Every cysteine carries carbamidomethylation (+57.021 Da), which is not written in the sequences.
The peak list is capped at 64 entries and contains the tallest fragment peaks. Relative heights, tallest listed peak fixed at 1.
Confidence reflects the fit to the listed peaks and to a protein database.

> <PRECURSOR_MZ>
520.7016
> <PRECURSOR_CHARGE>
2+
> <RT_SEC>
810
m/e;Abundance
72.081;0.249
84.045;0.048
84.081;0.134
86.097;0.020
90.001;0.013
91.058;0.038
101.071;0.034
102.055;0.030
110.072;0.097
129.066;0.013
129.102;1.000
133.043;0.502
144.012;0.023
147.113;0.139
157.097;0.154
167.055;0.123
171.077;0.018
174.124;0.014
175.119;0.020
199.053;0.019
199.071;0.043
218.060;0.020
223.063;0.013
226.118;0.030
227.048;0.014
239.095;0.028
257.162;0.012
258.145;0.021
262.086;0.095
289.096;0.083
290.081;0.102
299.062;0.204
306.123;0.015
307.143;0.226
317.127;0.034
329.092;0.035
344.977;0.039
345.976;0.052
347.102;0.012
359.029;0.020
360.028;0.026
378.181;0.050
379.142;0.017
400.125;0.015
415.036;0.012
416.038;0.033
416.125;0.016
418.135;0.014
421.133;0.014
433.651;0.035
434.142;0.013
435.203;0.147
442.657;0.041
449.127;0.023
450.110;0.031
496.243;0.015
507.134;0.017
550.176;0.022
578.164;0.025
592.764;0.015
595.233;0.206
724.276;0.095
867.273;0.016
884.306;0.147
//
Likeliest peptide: GVCECGACK (very strong)
Modifications: only the fixed ones
Calculated mass: 1039.3885 Da
Error: +0.1 ppm
Bond coverage: 7 of 8
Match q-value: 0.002
Source protein: Integrin beta (ITGB1, A0A8C0N387)
Residues: 611-619
Fragment ions: 129.102: a2 | 133.043: C(cam) immonium | 72.081: V immonium | 307.143: y2 | 595.233: y5 | 157.097: b2 | 884.306: y7 | 435.203: y4 | 147.113: y1 | 84.081: K-NH3 immonium | 290.081: internal CE | 724.276: y6 | 262.086: internal CE-CO | 289.096: internal CGA | 378.181: y3 | 84.045: E-H2O immonium | 442.657: y7²⁺ | 329.092: internal ECG-H2O | 433.651: y7-H2O²⁺ | 101.071: internal GA-CO | 317.127: b3 | 450.110: internal CEC | 102.055: E immonium | 449.127: internal CGAC | 218.060: internal CG | 507.134: internal CECG | 867.273: y7-NH3 | 434.142: y7-NH3²⁺ | 129.066: internal GA | 347.102: internal ECG

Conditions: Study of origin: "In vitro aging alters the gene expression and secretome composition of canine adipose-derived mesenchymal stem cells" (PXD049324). The material is from Canis lupus familiaris. Experimental condition: strain: adipose-derived mesenchymal stem cells; material: secretome (conditioned culture medium); health: healthy donor; medium: serum-free DMEM low glucose, 48 h; extract: TCA/deoxycholate protein precipitation, trypsin digest. Protease for the digest: trypsin. Mass spectrometer used: Q Exactive Plus.